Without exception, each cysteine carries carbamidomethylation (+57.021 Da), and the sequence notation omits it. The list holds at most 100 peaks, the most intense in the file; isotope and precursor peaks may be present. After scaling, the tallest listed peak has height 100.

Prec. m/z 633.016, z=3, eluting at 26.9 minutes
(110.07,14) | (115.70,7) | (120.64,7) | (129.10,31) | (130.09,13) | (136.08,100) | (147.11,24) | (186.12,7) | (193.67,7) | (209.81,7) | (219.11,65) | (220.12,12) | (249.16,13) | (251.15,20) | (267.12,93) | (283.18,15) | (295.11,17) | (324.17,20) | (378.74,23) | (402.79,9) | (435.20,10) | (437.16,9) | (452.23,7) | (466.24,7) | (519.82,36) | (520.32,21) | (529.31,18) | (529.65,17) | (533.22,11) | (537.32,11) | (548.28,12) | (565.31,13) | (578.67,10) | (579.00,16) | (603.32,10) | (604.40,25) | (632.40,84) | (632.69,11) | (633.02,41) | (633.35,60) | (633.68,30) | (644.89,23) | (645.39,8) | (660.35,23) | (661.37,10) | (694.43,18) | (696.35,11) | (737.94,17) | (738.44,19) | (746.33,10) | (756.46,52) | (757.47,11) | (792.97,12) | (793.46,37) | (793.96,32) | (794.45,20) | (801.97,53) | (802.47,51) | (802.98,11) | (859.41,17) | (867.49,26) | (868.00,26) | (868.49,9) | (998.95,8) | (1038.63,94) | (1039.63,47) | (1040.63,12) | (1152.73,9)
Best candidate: YMQSVHLPGKPQTLAVK - 99%
PTMs: none
Molecular formula: C86H141N23O23S
Monoisotopic mass: 1896.0291 Da
Intensity explained: 65%
Cleavages seen: 9 of 16
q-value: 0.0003
Protein: Polyhomeotic-like protein 1 (PHC1, P78364)
Location: 624-640
Measured neutral mass: 1896.026 Da
Peptide ends: one end was not made by the enzyme
Fragment matches: imm. H = 110.07, y1-H2O = 129.10, y1-NH3 = 130.09, imm. Y = 136.08, y1 = 147.11, int. GK = 186.12, int. HL = 251.15, a2 = 267.12, int. PGK = 283.18, b2 = 295.11, int. SVH = 324.17, y7^2 = 378.74, int. QSVH = 452.23, y10^2 = 519.82, y10^2 isotope = 520.32, y16^3 = 578.67, precursor^3 = 633.02, y12^2 = 644.89, y12^2 isotope = 645.39, y13^2 = 694.43, y14^2 = 737.94, y7-H2O = 738.44, b6 = 746.33, y7 = 756.46, y7 isotope = 757.47, y15-H2O^2 = 792.97, y15-NH3^2 = 793.46, y15-NH3^2 isotope = 793.96, y15^2 = 801.97, y15^2 isotope = 802.47, b7 = 859.41, y16^2 = 867.49, y16^2 isotope = 868.00, y16^2 2nd isotope = 868.49, y10 = 1038.63, y10 isotope = 1039.63, y10 2nd isotope = 1040.63

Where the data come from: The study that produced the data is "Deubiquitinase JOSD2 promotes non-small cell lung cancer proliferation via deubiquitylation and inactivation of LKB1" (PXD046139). The biological source of the sample is Homo sapiens. The study asks how the deubiquitinase JOSD2 promotes non-small cell lung cancer growth, and it identifies LKB1 as a substrate whose kinase activity JOSD2 suppresses. Experimental condition: material: cell lysate affinity pull-down. Protein digestion was performed with trypsin. MS2 spectra: HCD, acquired on Q Exactive Plus.